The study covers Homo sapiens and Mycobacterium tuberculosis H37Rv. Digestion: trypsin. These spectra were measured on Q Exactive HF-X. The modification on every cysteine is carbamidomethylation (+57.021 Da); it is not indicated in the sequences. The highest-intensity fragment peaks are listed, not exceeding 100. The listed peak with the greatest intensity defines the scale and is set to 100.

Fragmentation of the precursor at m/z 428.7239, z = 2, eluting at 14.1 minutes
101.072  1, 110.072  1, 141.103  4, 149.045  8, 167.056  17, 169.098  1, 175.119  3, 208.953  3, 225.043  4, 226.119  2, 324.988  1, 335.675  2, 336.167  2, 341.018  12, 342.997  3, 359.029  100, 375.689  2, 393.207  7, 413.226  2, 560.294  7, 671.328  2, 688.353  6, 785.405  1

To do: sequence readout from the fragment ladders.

The uncharged mass of the precursor at m/z 428.7239 (2+) is 855.433 Da.

y-ion ladder, read starting at the C-terminus, from H2O plus a proton (19.018):
y1 175.119: +156.101 = R
y3 413.226: +238.107 = a mass that would fit H + T
y4 560.294: +147.068 = F
y5 688.353: +128.059 = Q
y6 785.405: +97.052 = P
From the last y ion up to MH+: 71.04 = A

The steps fix APQF[gap 238.107]R, where a mass stands for residues that they leave open.

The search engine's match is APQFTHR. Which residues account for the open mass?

Gap 238.107 -> TH (238.107)
The whole peptide comes to 855.435 Da, against 855.433 measured.

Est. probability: 99%
Peak identities:
y1+: 175.119
y3+: 413.226
y4+: 560.294
y5+: 688.353
y6+: 785.405
y6++: 393.207
b2+: 169.098
y5-NH3+: 671.328
y5-H2O++: 335.675
y5-NH3++: 336.167
a2+: 141.103
imm(Q): 101.072
imm(H): 110.072